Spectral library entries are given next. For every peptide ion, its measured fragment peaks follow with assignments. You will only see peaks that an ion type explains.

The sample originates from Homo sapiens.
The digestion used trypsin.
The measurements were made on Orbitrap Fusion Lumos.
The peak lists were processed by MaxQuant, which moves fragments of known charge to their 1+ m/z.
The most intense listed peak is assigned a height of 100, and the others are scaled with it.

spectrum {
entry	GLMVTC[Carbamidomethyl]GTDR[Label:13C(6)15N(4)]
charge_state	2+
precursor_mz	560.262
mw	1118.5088
|| Mass || I(rel) || label ||
|| 719.298 || 100 || y6 ||
|| 818.365 || 71 || y7 ||
|| 143.117 || 34 || a2 ||
|| 618.253 || 26 || y5 ||
|| 302.153 || 26 || b3 ||
|| 949.409 || 25 || y8 ||
|| 502.270 || 21 || b5 ||
|| 185.126 || 15 || y1 ||
|| 171.113 || 14 || b2 ||
|| 458.224 || 9 || y4 ||
|| 551.264 || 8 || parent-18^2+ ||
}
Posterior probability: 0.99

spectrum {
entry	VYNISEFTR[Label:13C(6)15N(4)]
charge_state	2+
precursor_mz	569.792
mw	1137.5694
|| Mass || I(rel) || label ||
|| 876.445 || 100 || y7 ||
|| 649.319 || 63 || y5 ||
|| 235.144 || 42 || a2 ||
|| 136.076 || 42 || imm Y ||
|| 762.402 || 28 || y6 ||
|| 377.182 || 18 || b3 ||
|| 200.139 || 18 || internal NI-28 ||
|| 263.139 || 15 || b2 ||
|| 1039.512 || 14 || y8 ||
|| 120.081 || 10 || imm F ||
|| 858.434 || 9 || y7-18 ||
|| 185.127 || 9 || y1 ||
|| 433.242 || 6 || y3 ||
|| 278.113 || 6 || internal YN ||
|| 201.123 || 6 || internal IS ||
|| 228.135 || 6 || internal NI ||
|| 859.423 || 6 || y7-17 ||
|| 562.287 || 5 || y4 ||
|| 1022.476 || 4 || y8-17 ||
|| 183.113 || 3 || internal IS-18 ||
}
Posterior probability: 0.99